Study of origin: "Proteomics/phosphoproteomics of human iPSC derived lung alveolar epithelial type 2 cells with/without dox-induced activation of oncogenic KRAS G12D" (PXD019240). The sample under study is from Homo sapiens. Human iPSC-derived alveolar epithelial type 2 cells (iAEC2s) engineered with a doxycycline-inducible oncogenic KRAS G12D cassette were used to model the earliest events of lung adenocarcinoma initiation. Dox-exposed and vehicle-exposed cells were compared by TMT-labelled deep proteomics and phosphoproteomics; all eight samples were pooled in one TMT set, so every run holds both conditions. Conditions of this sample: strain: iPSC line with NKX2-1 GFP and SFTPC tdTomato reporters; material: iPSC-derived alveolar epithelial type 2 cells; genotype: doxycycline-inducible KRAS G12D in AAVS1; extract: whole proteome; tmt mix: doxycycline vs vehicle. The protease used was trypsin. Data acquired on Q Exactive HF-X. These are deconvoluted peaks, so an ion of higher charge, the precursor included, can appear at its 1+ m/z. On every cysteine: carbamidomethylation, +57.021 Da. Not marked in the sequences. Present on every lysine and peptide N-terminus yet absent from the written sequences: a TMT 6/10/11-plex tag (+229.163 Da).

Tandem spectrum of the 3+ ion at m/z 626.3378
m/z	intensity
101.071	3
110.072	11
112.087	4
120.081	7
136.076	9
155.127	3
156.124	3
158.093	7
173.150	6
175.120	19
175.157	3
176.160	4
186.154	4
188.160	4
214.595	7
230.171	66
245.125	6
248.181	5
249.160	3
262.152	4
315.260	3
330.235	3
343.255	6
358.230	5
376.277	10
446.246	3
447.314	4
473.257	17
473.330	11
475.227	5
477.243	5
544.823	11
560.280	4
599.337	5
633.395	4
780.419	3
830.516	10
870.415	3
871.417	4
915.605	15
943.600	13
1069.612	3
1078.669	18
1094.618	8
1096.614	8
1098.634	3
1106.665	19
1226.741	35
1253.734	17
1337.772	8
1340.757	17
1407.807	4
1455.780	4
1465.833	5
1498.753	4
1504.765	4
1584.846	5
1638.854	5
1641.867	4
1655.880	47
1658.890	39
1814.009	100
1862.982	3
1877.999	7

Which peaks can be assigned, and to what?
175.120 y1 +R, 262.152 y2 +S, 477.243 y5 +AGS, 358.230 b1 +Q, 473.257 b2 +D, 830.516 b3 +K, 943.600 b4 +I, 1106.665 b5 +Y, 1253.734 b6 +F, 158.093 y1-17, 245.125 y2-17, 560.280 y6-64, 870.415 y8-64, 1340.757 y10-64, 1455.780 y11-64, 1407.807 b8-64, 330.235 a1, 915.605 a4, 1078.669 a5, 101.071 imm(Q), 112.087 imm(R-17), 120.081 imm(F), 136.076 imm(Y), 230.171 cleaved tag

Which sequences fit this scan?
QDKIYFM(+15.99)AGSSR
Assignment confidence: high, 99%

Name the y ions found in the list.
y1, y2 and y5.

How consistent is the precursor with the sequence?
The computed m/z is 626.3379; the error is therefore -0.2 ppm.

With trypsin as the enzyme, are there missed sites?
The count is 1, after K3.

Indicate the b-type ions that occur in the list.
b1, b2, b3, b4, b5 and b6.